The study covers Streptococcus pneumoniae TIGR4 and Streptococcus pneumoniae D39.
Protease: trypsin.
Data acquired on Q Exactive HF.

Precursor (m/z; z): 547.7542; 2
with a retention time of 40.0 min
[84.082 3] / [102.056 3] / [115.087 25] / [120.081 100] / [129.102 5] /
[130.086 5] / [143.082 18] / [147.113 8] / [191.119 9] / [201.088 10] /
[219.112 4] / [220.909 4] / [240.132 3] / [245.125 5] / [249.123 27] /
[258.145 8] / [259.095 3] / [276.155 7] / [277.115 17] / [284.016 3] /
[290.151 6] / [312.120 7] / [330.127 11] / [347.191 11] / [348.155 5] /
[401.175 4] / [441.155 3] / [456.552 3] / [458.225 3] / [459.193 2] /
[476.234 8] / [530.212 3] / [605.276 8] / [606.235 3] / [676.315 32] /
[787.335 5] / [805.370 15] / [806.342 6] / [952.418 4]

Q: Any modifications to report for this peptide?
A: None to report.

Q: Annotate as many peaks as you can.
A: y1 at 147.11, y2 at 276.16, y3 at 347.19, y4 at 476.23, y5 at 605.28, y6 at 676.32, y7 at 805.37, y8 at 952.42, b2 at 143.08, b3 at 290.15, y1-H2O at 129.10, y1-NH3 at 130.09, y2-H2O at 258.15, y4-H2O at 458.23, y7-H2O at 787.34, b4-H2O at 401.18, a2 at 115.09, internal AF-CO at 191.12, internal EA at 201.09, internal AF at 219.11, internal EE at 259.10, internal EAE-H2O at 312.12, internal EAE at 330.13, internal AFE at 348.16, immonium K-NH3 at 84.08, immonium E at 102.06, immonium F at 120.08

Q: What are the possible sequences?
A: AAFEAEEAEK
Estimated confidence: almost certain

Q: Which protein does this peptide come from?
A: DNA-directed RNA polymerase subunit beta (rpoB, Q04IK6, Streptococcus pneumoniae), residues 1180 to 1189.

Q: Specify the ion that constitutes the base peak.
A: m/z 120.081 corresponds to immonium F, i.e. the immonium ion of phenylalanine.

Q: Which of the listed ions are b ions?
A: b2 and b3.